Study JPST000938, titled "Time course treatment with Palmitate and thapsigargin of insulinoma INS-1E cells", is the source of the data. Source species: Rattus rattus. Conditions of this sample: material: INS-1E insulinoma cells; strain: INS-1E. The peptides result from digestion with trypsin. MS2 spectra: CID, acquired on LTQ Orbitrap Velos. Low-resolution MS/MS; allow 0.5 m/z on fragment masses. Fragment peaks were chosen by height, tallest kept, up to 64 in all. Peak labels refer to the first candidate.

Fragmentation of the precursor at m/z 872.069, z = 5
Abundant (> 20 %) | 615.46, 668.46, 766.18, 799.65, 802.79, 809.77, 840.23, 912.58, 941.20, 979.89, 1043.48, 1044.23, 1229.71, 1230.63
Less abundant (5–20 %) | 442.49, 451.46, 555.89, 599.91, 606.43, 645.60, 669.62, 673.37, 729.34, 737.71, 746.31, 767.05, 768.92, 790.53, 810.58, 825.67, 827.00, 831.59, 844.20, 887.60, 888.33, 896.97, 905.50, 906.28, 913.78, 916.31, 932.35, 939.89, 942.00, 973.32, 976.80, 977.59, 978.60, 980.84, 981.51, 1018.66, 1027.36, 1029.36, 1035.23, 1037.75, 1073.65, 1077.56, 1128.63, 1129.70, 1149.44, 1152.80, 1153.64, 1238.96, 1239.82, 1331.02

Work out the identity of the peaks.
451.46 -> y1+, 442.49 -> y2++, 737.71 -> y7++, 766.18 -> y8++, 809.77 -> y9++, 979.89 -> y12++, 1029.36 -> y13++, 1152.80 -> y15++, 1238.96 -> y17++, 1331.02 -> y19++, 1043.48 -> y24+++, 668.46 -> b3+, 912.58 -> b5+, 1128.63 -> b7+, 1229.71 -> b8+, 976.80 -> b16++, 1027.36 -> b17++, 669.62 -> b3+ M+1, 913.78 -> b5+ M+1, 1129.70 -> b7+ M+1, 1230.63 -> b8+ M+1

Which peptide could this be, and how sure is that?
[+304.2054]-TFDPFSETPVDGVIAATC[+57.0215]SVQVISGQFLSDK[+304.2054]K[+304.2054]
Probability correct: 0.99